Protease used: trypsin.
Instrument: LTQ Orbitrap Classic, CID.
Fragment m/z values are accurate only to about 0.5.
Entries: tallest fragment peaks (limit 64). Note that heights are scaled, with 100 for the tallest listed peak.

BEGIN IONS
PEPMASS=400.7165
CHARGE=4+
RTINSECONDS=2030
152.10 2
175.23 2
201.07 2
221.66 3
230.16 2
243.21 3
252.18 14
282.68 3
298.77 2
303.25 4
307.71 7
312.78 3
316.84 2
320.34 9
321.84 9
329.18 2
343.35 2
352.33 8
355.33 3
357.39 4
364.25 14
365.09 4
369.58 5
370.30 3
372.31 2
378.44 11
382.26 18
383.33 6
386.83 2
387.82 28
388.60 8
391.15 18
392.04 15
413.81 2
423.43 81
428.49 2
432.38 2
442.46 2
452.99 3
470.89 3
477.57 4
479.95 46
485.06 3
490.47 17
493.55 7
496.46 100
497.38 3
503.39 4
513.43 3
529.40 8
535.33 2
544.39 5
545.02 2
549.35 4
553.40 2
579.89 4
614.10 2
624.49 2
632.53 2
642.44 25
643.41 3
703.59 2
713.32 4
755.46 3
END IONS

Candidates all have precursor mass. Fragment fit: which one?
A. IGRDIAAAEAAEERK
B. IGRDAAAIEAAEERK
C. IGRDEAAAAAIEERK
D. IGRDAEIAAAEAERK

Answer D: IGRDAEIAAAEAERK. Matched b and y ions per candidate: 14 for A, 16 for B, 17 for C and 29 for D.

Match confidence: 99%
Peak identities: 252.18 [y4++]; 303.25 [y2]; 320.34 [y9+++]; 321.84 [b6++]; 352.33 [y6++]; 378.44 [b7++]; 387.82 [y7++]; 423.43 [y8++]; 479.95 [y9++]; 496.46 [y14+++]; 503.39 [y4]; 513.43 [b5]; 544.39 [y10++]; 549.35 [b11++]; 579.89 [y11++]; 642.44 [b6]; 643.41 [b6 isotope]; 755.46 [b7]